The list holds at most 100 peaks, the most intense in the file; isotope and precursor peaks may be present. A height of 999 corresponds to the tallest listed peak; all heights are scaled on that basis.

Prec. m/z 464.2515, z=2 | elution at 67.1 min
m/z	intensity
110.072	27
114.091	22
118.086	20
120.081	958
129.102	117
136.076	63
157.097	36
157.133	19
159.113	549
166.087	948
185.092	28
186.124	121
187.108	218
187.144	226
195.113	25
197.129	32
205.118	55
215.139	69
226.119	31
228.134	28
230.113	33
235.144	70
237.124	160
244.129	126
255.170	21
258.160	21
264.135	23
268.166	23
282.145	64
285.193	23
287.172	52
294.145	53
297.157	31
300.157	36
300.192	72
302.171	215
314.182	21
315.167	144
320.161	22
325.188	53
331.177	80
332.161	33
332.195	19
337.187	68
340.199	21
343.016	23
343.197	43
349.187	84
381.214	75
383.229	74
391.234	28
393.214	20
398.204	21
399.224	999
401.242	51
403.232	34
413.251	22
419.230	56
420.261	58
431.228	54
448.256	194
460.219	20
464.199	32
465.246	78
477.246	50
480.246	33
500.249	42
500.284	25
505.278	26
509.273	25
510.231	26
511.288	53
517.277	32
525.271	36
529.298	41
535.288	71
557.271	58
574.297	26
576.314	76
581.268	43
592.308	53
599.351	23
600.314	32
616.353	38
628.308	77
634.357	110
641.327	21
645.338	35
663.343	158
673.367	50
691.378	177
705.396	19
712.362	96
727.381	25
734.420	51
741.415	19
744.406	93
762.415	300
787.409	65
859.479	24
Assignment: GKYVSVGAF
Chance of being right: 0.99
Elemental formula: C44H66N10O12; Matched intensity: 48%; Cleavages seen: 7 of 8; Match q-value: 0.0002; Protein: Transmembrane protein 222 (TMEM222, Q9H0R3); Observed mass: 926.488 Da; Stretches of unproven order: G1-K2
Fragment matches:
120.081,immonium F
129.102,internal-VG-CO
136.076,immonium Y
157.097,internal-VG
166.087,y1
186.124,b2
226.119,internal-SVG-H2O
228.134,internal-VGA
237.124,y2
244.129,internal-SVG
294.145,y3
315.167,internal-SVGA
331.177,b3-H2O
332.161,b3-NH3
337.187,b7-H2O(2+)
343.197,internal-VSVG
349.187,b3
391.234,internal-KYV
393.214,y4
420.261,a4
431.228,b4-NH3
448.256,b4
480.246,y5
517.277,b5-H2O
535.288,b5
634.357,b6
673.367,b7-H2O
691.378,b7
734.420,a8
744.406,b8-H2O
762.415,b8
Apparently also in the isolation window: SVLTQPPSV (2+), giving y1 118.086, b2 187.108, y2 205.118, b3 300.192, y3 302.171, y4 399.224, b4 401.242, b5 529.298, y7 741.415

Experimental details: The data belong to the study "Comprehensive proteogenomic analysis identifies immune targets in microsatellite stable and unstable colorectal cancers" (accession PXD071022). Organism(s): Homo sapiens. Protease: none. MS instrument: Orbitrap Ascend.